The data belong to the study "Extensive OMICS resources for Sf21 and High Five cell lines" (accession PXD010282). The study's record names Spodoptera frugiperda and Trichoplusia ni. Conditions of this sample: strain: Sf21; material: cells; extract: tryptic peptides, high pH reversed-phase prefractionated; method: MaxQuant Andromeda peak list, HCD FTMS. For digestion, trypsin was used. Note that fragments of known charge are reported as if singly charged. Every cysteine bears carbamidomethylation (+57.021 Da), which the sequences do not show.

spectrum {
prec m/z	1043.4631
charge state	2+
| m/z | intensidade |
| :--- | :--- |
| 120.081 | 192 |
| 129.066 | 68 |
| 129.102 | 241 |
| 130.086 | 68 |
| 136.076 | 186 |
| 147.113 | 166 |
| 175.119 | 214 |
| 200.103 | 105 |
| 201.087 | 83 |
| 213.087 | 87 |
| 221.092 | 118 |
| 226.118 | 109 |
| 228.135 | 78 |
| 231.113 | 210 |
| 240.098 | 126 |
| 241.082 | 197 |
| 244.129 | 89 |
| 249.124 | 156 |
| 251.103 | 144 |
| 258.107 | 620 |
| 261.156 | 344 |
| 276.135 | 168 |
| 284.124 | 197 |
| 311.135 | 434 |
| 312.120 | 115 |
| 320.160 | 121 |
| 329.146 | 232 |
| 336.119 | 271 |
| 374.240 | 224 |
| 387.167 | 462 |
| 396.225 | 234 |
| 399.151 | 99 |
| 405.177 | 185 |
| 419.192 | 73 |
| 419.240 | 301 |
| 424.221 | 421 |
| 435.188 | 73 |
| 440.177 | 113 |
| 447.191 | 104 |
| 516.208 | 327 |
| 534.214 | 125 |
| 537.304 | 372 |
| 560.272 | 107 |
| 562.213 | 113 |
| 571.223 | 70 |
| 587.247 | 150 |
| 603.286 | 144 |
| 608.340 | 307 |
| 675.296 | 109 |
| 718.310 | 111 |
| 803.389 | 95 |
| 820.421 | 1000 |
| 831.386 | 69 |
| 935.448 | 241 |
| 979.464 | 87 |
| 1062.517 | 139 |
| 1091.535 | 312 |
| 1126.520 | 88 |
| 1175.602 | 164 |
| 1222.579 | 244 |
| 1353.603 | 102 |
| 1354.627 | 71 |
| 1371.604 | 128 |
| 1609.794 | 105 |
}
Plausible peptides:
1. EFQEAQMMGVDPDAYLNK	0.70
2. EQFEAQMMGVDPDAYLNK	0.30
Fragment assignments for the first candidate: 147.113 -> y1, 261.156 -> y2, 374.240 -> y3, 537.304 -> y4, 608.340 -> y5, 820.421 -> y7, 935.448 -> y8, 1091.535 -> y10, 1222.579 -> y11, 405.177 -> b3, 129.102 -> y1-H2O, 130.086 -> y1-NH3, 244.129 -> y2-NH3, 803.389 -> y7-NH3, 387.167 -> b3-H2O, 516.208 -> b4-H2O, 587.247 -> b5-H2O, 249.124 -> a2, 200.103 -> internal AQ, 201.087 -> internal EA, 213.087 -> internal DP, 228.135 -> internal LN, 240.098 -> internal QE-H2O, 258.107 -> internal QE, 276.135 -> internal FQ, 284.124 -> internal PDA, 311.135 -> internal QEA-H2O, 329.146 -> internal QEA, 399.151 -> internal DPDA, 447.191 -> internal PDAY, 560.272 -> internal PDAYL, 120.081 -> immonium F, 136.076 -> immonium Y